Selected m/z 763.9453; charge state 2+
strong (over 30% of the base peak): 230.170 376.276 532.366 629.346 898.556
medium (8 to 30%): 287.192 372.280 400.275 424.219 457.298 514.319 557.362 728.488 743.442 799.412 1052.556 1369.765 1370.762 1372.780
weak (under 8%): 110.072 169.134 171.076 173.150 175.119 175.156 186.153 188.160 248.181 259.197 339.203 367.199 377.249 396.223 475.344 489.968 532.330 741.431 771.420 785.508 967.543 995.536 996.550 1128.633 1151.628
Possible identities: {"[TMT6plex]-GLGGDP[Oxidation]GPVGVK[TMT6plex]": "90%"}
Modifications: a TMT 6/10/11-plex tag on the N-terminus, oxidation on P6 and a TMT 6/10/11-plex tag on K12
Molecular formula: C62[13C]8H117N15[15N]2O20
Intensity explained: 79%
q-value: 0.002
What each peak is:
* 171.076 = internal P[Oxidation]G
* 230.170 = whole tag
* 259.197 = a1+
* 287.192 = b1+
* 367.199 = internal P[Oxidation]GPV
* 372.280 = a2+
* 376.276 = y1+
* 400.275 = b2+
* 424.219 = internal P[Oxidation]GPVG
* 457.298 = b3+
* 475.344 = y2+
* 514.319 = b4+
* 532.366 = y3+
* 629.346 = b5+
* 728.488 = y5+
* 771.420 = a7+
* 785.508 = y6+
* 799.412 = b7+
* 898.556 = y7+
* 967.543 = a9+
* 995.536 = b9+
* 996.550 = y8-NH3+
* 1052.556 = b10+
* 1151.628 = b11+

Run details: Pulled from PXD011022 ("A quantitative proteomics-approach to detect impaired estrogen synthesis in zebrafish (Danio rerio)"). Species sampled: Danio rerio. Experimental condition: material: testis; time: 21 days exposure. Digestion enzyme: trypsin. The mass spectrometer used for acquisition was Q Exactive.